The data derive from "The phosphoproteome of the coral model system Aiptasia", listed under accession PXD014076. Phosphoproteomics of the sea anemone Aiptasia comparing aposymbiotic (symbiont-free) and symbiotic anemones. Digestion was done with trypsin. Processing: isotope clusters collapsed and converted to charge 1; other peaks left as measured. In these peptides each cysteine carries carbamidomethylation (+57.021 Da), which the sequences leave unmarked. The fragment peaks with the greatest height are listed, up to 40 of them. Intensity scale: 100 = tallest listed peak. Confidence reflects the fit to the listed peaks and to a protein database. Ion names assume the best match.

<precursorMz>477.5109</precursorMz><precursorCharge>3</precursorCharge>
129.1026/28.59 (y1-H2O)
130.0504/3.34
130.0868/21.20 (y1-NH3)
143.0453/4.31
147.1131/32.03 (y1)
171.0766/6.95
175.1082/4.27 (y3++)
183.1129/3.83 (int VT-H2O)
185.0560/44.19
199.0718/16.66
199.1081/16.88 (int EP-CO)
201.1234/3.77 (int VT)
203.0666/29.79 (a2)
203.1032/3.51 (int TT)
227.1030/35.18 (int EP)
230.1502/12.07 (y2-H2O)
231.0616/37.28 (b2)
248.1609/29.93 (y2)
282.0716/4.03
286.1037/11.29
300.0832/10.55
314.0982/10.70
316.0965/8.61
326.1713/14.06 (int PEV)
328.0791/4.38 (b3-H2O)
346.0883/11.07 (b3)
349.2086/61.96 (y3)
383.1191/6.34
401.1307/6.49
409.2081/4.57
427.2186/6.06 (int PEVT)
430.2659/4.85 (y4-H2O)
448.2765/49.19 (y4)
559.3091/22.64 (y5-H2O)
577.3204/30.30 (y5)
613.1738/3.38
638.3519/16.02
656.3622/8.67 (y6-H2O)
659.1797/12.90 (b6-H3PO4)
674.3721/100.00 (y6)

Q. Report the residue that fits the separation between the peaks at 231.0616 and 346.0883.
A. A residue mass of 115.0269, that of aspartate (D), matches the observed gap of 115.0267.

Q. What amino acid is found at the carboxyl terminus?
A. Lysine, symbol K.

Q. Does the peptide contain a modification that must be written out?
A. Yes - phosphorylation on S5.

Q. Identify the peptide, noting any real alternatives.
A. {"DDDDS(ph)EPEVTTK": "99%"}

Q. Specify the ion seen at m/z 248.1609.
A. Identity of m/z 248.1609: y2 - the last 2 residues (TK), charge 1+.

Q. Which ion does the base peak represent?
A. m/z: 674.3721 | Ion: y6 | Description: the last 6 residues (PEVTTK), charge 1+

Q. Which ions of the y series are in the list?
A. y1, y2, y3, y4, y5 and y6.

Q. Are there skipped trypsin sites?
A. No missed sites.